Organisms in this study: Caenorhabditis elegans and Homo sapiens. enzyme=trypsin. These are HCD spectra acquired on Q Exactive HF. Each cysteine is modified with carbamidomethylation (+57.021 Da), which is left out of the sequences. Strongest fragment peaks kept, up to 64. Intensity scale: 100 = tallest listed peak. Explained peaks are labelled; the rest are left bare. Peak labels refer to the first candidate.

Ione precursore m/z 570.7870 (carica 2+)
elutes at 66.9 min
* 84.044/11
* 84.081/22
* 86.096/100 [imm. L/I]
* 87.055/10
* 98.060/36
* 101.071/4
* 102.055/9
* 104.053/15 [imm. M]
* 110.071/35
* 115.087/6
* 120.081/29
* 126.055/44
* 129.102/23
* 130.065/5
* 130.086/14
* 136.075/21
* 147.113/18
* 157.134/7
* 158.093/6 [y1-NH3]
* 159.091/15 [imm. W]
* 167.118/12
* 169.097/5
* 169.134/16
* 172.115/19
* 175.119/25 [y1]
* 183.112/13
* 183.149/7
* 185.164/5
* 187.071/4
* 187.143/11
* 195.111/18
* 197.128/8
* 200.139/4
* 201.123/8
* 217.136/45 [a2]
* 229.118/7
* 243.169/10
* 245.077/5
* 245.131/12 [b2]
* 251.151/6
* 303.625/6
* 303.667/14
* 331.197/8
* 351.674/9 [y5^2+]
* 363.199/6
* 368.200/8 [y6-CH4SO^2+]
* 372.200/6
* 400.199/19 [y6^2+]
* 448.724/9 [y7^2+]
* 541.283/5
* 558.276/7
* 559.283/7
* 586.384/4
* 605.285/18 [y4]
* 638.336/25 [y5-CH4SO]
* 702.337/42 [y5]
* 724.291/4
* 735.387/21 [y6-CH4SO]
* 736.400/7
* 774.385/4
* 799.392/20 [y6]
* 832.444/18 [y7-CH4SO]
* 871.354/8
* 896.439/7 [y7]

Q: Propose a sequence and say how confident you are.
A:
#1 MLPPPPM[Oxidation]WR (confidence 99%)

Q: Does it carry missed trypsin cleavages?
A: No missed cleavages.

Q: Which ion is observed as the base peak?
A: m/z 86.096 is assigned as imm. L/I, that is, the immonium ion of leucine or isoleucine.